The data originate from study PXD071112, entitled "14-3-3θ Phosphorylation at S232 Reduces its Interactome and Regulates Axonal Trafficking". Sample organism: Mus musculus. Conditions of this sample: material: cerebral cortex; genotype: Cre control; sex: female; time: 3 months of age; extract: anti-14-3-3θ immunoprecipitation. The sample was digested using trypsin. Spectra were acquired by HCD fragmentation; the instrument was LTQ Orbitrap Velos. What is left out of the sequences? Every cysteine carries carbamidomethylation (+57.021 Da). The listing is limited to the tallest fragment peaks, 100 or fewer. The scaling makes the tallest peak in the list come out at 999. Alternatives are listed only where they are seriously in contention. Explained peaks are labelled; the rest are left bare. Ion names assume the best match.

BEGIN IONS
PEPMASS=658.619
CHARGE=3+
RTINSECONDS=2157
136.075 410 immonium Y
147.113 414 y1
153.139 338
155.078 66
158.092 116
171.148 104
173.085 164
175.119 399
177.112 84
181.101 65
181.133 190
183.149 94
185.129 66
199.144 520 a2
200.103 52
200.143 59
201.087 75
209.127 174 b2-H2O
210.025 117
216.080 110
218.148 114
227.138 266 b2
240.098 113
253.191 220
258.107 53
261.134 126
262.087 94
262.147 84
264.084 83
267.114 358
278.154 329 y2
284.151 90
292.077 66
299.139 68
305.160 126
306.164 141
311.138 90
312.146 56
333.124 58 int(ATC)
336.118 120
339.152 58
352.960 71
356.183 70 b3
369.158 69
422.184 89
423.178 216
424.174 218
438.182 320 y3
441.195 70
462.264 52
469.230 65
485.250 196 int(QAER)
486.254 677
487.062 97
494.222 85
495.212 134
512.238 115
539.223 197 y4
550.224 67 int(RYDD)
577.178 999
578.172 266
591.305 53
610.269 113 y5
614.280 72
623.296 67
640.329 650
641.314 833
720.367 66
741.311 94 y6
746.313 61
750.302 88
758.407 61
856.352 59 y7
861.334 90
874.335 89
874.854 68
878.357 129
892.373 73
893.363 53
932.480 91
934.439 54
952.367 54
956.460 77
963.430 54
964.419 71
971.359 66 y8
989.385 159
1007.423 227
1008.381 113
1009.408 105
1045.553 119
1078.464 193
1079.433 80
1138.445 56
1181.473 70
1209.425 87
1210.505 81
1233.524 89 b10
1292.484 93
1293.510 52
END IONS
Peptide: [+42.0106]-LAEQAERYDDMATCMK (probable, 85%); something else (unlikely, 15%)
PTMs: acetylation on the N-terminus
Share of listed intensity explained: 23%
Bond coverage: 10 of 15
Species: Mus musculus